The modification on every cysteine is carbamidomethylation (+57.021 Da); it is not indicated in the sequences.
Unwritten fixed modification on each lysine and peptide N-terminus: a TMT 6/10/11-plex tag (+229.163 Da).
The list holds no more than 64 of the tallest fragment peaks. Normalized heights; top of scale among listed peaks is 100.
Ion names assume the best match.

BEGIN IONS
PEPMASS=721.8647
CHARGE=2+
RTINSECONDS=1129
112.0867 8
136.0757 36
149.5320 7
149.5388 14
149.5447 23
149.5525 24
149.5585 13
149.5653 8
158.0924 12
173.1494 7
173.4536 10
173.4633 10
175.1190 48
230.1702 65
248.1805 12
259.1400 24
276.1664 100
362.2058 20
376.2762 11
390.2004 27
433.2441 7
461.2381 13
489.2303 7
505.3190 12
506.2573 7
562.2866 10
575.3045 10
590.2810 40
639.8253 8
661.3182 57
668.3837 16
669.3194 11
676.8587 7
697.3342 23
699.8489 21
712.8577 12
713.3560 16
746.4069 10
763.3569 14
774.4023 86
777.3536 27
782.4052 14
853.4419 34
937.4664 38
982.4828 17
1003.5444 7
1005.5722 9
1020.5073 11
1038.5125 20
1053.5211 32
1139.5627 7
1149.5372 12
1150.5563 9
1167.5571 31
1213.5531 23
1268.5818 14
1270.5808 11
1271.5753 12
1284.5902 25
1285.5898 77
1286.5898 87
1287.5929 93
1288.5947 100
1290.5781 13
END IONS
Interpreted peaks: {"112.0867": "imm(R-NH3)", "136.0757": "imm(Y)", "158.0924": "y1-NH3", "175.1190": "y1", "230.1702": "tag ion", "259.1400": "y2-NH3", "276.1664": "y2", "362.2058": "a1", "390.2004": "b1", "433.2441": "a2", "461.2381": "b2", "489.2303": "y4-NH3", "506.2573": "y4", "562.2866": "a3", "590.2810": "b3", "661.3182": "b4", "669.3194": "y5", "712.8577": "precursor-H2O²⁺", "713.3560": "precursor-H2O²⁺+i", "746.4069": "a5", "774.4023": "b5", "782.4052": "y6", "853.4419": "y7", "937.4664": "b6", "982.4828": "y8", "1020.5073": "b7-H2O", "1038.5125": "b7", "1053.5211": "y9", "1139.5627": "a8", "1149.5372": "b8-H2O", "1167.5571": "b8"}
Rank 1: CAEALYTETR, probability 99%
Mods: only the fixed ones | Theoretical neutral mass: 1441.7074 Da | Error: +5.1 ppm | Matched intensity: 52% | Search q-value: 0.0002 | From protein: RIB43A-like with coiled-coils protein 2 (RIBC2, Q9H4K1) | Residues: 184-193 | Protein's organism: Homo sapiens | Measured neutral mass: 1441.715 Da | Residues the ladder does not order: none

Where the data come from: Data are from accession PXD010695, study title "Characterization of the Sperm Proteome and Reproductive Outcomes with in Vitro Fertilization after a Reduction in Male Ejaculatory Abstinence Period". Taxonomy: Homo sapiens. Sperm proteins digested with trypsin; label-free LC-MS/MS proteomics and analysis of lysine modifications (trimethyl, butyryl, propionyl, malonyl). Sample conditions: material: sperm from semen; clinical group: normal. The peptides result from digestion with trypsin. The instrument in this experiment was Orbitrap Fusion; ions were fragmented by HCD.